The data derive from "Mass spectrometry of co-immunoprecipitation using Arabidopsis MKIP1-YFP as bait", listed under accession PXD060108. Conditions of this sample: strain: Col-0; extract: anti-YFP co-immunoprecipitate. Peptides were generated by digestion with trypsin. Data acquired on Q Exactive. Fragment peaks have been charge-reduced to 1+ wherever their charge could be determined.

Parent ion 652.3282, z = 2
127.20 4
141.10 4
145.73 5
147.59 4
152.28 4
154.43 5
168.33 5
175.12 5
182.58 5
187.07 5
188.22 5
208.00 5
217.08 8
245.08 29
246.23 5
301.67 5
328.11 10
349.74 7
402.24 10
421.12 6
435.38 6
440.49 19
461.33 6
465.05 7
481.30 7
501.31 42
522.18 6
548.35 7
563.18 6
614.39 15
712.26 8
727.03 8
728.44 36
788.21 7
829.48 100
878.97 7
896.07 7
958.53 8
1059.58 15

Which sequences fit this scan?
DETETNLVNLR
Confidence: 0.99

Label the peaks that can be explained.
y1+	175.12
a2+	217.08
b2+	245.08
b3-H2O+	328.11
y3+	402.24
y4+	501.31
y5+	614.39
y6+	728.44
y7+	829.48
y8+	958.53
y9+	1059.58